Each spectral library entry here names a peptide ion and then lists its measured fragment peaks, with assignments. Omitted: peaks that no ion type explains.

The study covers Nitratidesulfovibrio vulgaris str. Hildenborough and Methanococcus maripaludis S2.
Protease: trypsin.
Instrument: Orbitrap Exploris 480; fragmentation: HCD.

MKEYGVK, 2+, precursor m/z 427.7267
#1 moz: 723.405; RelativeIntensity: 63; annotation: y6
#2 moz: 708.338; RelativeIntensity: 4; annotation: b6
#3 moz: 706.383; RelativeIntensity: 3; annotation: y6-NH3
#4 moz: 705.393; RelativeIntensity: 4; annotation: y6-H2O
#5 moz: 680.347; RelativeIntensity: 3; annotation: a6
#6 moz: 595.310; RelativeIntensity: 67; annotation: y5
#7 moz: 577.300; RelativeIntensity: 23; annotation: y5-H2O
#8 moz: 478.230; RelativeIntensity: 3; annotation: internal KEYG
#9 moz: 466.268; RelativeIntensity: 22; annotation: y4
#10 moz: 449.203; RelativeIntensity: 4; annotation: internal EYGV
#11 moz: 421.209; RelativeIntensity: 5; annotation: internal KEY
#12 moz: 419.213; RelativeIntensity: 4; annotation: p-NH3++
#13 moz: 403.200; RelativeIntensity: 5; annotation: internal KEY-H2O
#14 moz: 389.186; RelativeIntensity: 6; annotation: b3
#15 moz: 362.207; RelativeIntensity: 19; annotation: y6++
#16 moz: 353.693; RelativeIntensity: 8; annotation: y6-NH3++
#17 moz: 350.135; RelativeIntensity: 7; annotation: internal EYG
#18 moz: 303.205; RelativeIntensity: 14; annotation: y3
#19 moz: 260.143; RelativeIntensity: 5; annotation: b2
#20 moz: 246.181; RelativeIntensity: 3; annotation: y2
#21 moz: 243.117; RelativeIntensity: 3; annotation: b2-NH3
#22 moz: 147.113; RelativeIntensity: 23; annotation: y1
#23 moz: 136.076; RelativeIntensity: 3; annotation: imm(Y)
#24 moz: 130.086; RelativeIntensity: 16; annotation: y1-NH3
#25 moz: 129.102; RelativeIntensity: 100; annotation: y1-H2O
#26 moz: 104.053; RelativeIntensity: 40; annotation: imm(M)
Estimated probability: 0.99

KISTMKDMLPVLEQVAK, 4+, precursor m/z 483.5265
#1 moz: 1048.558; RelativeIntensity: 8; annotation: b9
#2 moz: 883.532; RelativeIntensity: 8; annotation: y8
#3 moz: 804.426; RelativeIntensity: 6; annotation: b7
#4 moz: 786.478; RelativeIntensity: 13; annotation: y7
#5 moz: 687.406; RelativeIntensity: 100; annotation: y6
#6 moz: 622.845; RelativeIntensity: 22; annotation: b11++
#7 moz: 574.321; RelativeIntensity: 65; annotation: y5
#8 moz: 573.306; RelativeIntensity: 20; annotation: b10++
#9 moz: 561.312; RelativeIntensity: 18; annotation: b5
#10 moz: 556.307; RelativeIntensity: 14; annotation: y5-H2O
#11 moz: 544.280; RelativeIntensity: 7; annotation: b5-NH3
#12 moz: 524.783; RelativeIntensity: 87; annotation: b9++
#13 moz: 516.277; RelativeIntensity: 6; annotation: b9-NH3++
#14 moz: 515.779; RelativeIntensity: 6; annotation: b9-H2O++
#15 moz: 488.258; RelativeIntensity: 21; annotation: internal KDML
#16 moz: 470.260; RelativeIntensity: 9; annotation: internal VLEQ
#17 moz: 468.241; RelativeIntensity: 26; annotation: b8++
#18 moz: 445.279; RelativeIntensity: 19; annotation: y4
#19 moz: 442.266; RelativeIntensity: 10; annotation: y8++
#20 moz: 428.250; RelativeIntensity: 9; annotation: y4-NH3
#21 moz: 427.268; RelativeIntensity: 6; annotation: y4-H2O
#22 moz: 402.720; RelativeIntensity: 7; annotation: b7++
#23 moz: 371.194; RelativeIntensity: 15; annotation: internal LEQ
#24 moz: 344.204; RelativeIntensity: 11; annotation: y6++
#25 moz: 329.221; RelativeIntensity: 6; annotation: b3
#26 moz: 317.220; RelativeIntensity: 14; annotation: y3
#27 moz: 258.110; RelativeIntensity: 7; annotation: internal EQ
#28 moz: 247.077; RelativeIntensity: 6; annotation: internal DM
#29 moz: 243.136; RelativeIntensity: 6; annotation: internal LE
#30 moz: 242.188; RelativeIntensity: 7; annotation: b2
#31 moz: 240.100; RelativeIntensity: 6; annotation: internal EQ-H2O
#32 moz: 218.151; RelativeIntensity: 16; annotation: y2
#33 moz: 197.130; RelativeIntensity: 6; annotation: internal PV
#34 moz: 169.134; RelativeIntensity: 20; annotation: internal PV-CO
#35 moz: 147.113; RelativeIntensity: 15; annotation: y1
#36 moz: 130.087; RelativeIntensity: 5; annotation: y1-NH3
#37 moz: 129.103; RelativeIntensity: 42; annotation: y1-H2O
#38 moz: 104.054; RelativeIntensity: 6; annotation: imm(M)
#39 moz: 102.056; RelativeIntensity: 6; annotation: imm(E)
#40 moz: 101.072; RelativeIntensity: 6; annotation: imm(Q)
Estimated probability: 0.99

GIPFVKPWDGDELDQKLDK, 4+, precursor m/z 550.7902
#1 moz: 1275.608; RelativeIntensity: 10; annotation: y11
#2 moz: 859.492; RelativeIntensity: 13; annotation: y7
#3 moz: 843.919; RelativeIntensity: 16; annotation: y14++
#4 moz: 779.874; RelativeIntensity: 66; annotation: y13++
#5 moz: 771.366; RelativeIntensity: 10; annotation: y13-NH3++
#6 moz: 746.409; RelativeIntensity: 29; annotation: y6
#7 moz: 677.351; RelativeIntensity: 27; annotation: y17+++
#8 moz: 644.997; RelativeIntensity: 15; annotation: y16+++
#9 moz: 638.315; RelativeIntensity: 18; annotation: y11++
#10 moz: 631.381; RelativeIntensity: 12; annotation: y5
#11 moz: 580.801; RelativeIntensity: 10; annotation: y10++
#12 moz: 508.514; RelativeIntensity: 72; annotation: y17++++ M+1
#13 moz: 508.263; RelativeIntensity: 67; annotation: y17++++
#14 moz: 503.323; RelativeIntensity: 9; annotation: y4
#15 moz: 375.225; RelativeIntensity: 15; annotation: y3
#16 moz: 344.198; RelativeIntensity: 17; annotation: internal PFV
#17 moz: 316.194; RelativeIntensity: 11; annotation: y5++
#18 moz: 307.682; RelativeIntensity: 31; annotation: y5-NH3++
#19 moz: 307.189; RelativeIntensity: 16; annotation: y5-H2O++
#20 moz: 262.141; RelativeIntensity: 12; annotation: y2
#21 moz: 171.114; RelativeIntensity: 17; annotation: b2
#22 moz: 147.114; RelativeIntensity: 25; annotation: y1
#23 moz: 143.118; RelativeIntensity: 100; annotation: a2
#24 moz: 130.087; RelativeIntensity: 14; annotation: y1-NH3
#25 moz: 129.103; RelativeIntensity: 74; annotation: y1-H2O
#26 moz: 120.081; RelativeIntensity: 18; annotation: imm(F)
#27 moz: 102.055; RelativeIntensity: 14; annotation: imm(E)
Estimated probability: 0.99

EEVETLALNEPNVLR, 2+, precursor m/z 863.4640
#1 moz: 1467.810; RelativeIntensity: 5; annotation: y13
#2 moz: 1368.753; RelativeIntensity: 19; annotation: y12
#3 moz: 1239.709; RelativeIntensity: 33; annotation: y11
#4 moz: 1138.664; RelativeIntensity: 35; annotation: y10
#5 moz: 1025.578; RelativeIntensity: 100; annotation: y9
#6 moz: 1008.549; RelativeIntensity: 4; annotation: y9-NH3
#7 moz: 954.542; RelativeIntensity: 65; annotation: y8
#8 moz: 937.510; RelativeIntensity: 3; annotation: y8-NH3
#9 moz: 854.953; RelativeIntensity: 4; annotation: p-NH3++
#10 moz: 841.456; RelativeIntensity: 62; annotation: y7
#11 moz: 824.427; RelativeIntensity: 3; annotation: y7-NH3
#12 moz: 772.382; RelativeIntensity: 7; annotation: b7
#13 moz: 754.363; RelativeIntensity: 10; annotation: b7-H2O
#14 moz: 727.413; RelativeIntensity: 21; annotation: y6
#15 moz: 701.340; RelativeIntensity: 5; annotation: b6
#16 moz: 683.329; RelativeIntensity: 11; annotation: b6-H2O
#17 moz: 598.370; RelativeIntensity: 47; annotation: y5
#18 moz: 588.253; RelativeIntensity: 7; annotation: b5
#19 moz: 570.244; RelativeIntensity: 16; annotation: b5-H2O
#20 moz: 487.207; RelativeIntensity: 6; annotation: b4
#21 moz: 469.195; RelativeIntensity: 5; annotation: b4-H2O
#22 moz: 459.211; RelativeIntensity: 3; annotation: a4
#23 moz: 358.162; RelativeIntensity: 13; annotation: b3
#24 moz: 340.153; RelativeIntensity: 14; annotation: b3-H2O
#25 moz: 330.169; RelativeIntensity: 5; annotation: a3
#26 moz: 288.204; RelativeIntensity: 8; annotation: y2
#27 moz: 259.093; RelativeIntensity: 27; annotation: b2
#28 moz: 241.083; RelativeIntensity: 7; annotation: b2-H2O
#29 moz: 231.098; RelativeIntensity: 9; annotation: a2
#30 moz: 229.119; RelativeIntensity: 10; annotation: internal EV
#31 moz: 215.140; RelativeIntensity: 10; annotation: internal TL
#32 moz: 201.125; RelativeIntensity: 4; annotation: internal EV-CO
#33 moz: 175.120; RelativeIntensity: 11; annotation: y1
#34 moz: 102.056; RelativeIntensity: 6; annotation: a1
Estimated probability: 0.99

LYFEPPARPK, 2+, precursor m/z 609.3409
#1 moz: 1104.584; RelativeIntensity: 4; annotation: y9
#2 moz: 941.526; RelativeIntensity: 33; annotation: y8
#3 moz: 794.459; RelativeIntensity: 17; annotation: y7
#4 moz: 776.451; RelativeIntensity: 3; annotation: y7-H2O
#5 moz: 665.412; RelativeIntensity: 100; annotation: y6
#6 moz: 568.360; RelativeIntensity: 10; annotation: y5
#7 moz: 553.266; RelativeIntensity: 4; annotation: b4
#8 moz: 525.272; RelativeIntensity: 3; annotation: a4
#9 moz: 440.183; RelativeIntensity: 3; annotation: internal YFE
#10 moz: 424.225; RelativeIntensity: 10; annotation: b3
#11 moz: 422.252; RelativeIntensity: 3; annotation: internal PPAR
#12 moz: 333.210; RelativeIntensity: 27; annotation: y6++
#13 moz: 311.140; RelativeIntensity: 4; annotation: internal YF
#14 moz: 283.145; RelativeIntensity: 4; annotation: internal YF-CO
#15 moz: 277.156; RelativeIntensity: 34; annotation: b2
#16 moz: 277.120; RelativeIntensity: 9; annotation: internal FE
#17 moz: 249.160; RelativeIntensity: 30; annotation: a2
#18 moz: 249.125; RelativeIntensity: 5; annotation: internal FE-CO
#19 moz: 227.104; RelativeIntensity: 3; annotation: internal EP
#20 moz: 147.114; RelativeIntensity: 6; annotation: y1
#21 moz: 136.076; RelativeIntensity: 18; annotation: imm(Y)
#22 moz: 129.103; RelativeIntensity: 30; annotation: y1-H2O
#23 moz: 120.081; RelativeIntensity: 16; annotation: imm(F)
Estimated probability: 0.99